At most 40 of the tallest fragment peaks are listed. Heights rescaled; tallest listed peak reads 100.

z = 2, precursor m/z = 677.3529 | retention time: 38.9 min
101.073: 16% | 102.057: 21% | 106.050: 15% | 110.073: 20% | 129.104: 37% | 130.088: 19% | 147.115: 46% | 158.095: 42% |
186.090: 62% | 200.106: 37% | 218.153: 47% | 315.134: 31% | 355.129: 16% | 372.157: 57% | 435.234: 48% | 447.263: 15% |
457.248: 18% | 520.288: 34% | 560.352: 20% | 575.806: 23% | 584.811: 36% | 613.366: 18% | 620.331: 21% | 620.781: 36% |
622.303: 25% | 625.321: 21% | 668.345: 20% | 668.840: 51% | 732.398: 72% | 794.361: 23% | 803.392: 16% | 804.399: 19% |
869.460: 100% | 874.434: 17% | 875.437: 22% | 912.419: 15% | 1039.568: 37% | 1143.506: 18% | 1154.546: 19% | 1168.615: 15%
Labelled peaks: 147.115 -> y1 +K | 218.153 -> y2 +A | 447.263 -> y4 +TQ | 560.352 -> y5 +L | 732.398 -> y7 +GD | 869.460 -> y8 +H | 435.234 -> y8²⁺ | 1039.568 -> y10 +GI | 520.288 -> y10²⁺ | 1168.615 -> y11 +E | 584.811 -> y11²⁺ | 620.331 -> y12²⁺ +A | 186.090 -> b2 +NA | 315.134 -> b3 +E | 372.157 -> b4 +G | 622.303 -> b6 +IH | 794.361 -> b8 +GD | 129.104 -> y1-H2O | 130.088 -> y1-NH3 | 575.806 -> y11-H2O²⁺ | 355.129 -> b4-NH3 | 158.095 -> a2 | 668.345 -> precursor-H2O²⁺ | 668.840 -> precursor-NH3²⁺ | 200.106 -> int(QA) | 101.073 -> imm. Q | 102.057 -> imm. E | 110.073 -> imm. H
Sequence: NAEGIHGDLTQAK [0.99]
Elemental formula: C56H92N18O21
Monoisotopic mass: 1352.6684 Da
Mass error: +16.8 ppm
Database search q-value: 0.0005
Source protein: DEAD-box ATP-dependent RNA helicase CshA (cshA, A0A2X0QDV6)
Organism: Brochothrix thermosphacta
Observed mass: 1352.691 Da
Termini: one end was not made by the enzyme

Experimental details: Recorded for this sample: material: bacterial cells; medium: meat simulation medium; time: exponential growth phase. Proteolytic enzyme: trypsin. Spectra were acquired by HCD fragmentation; the instrument was Q Exactive HF-X.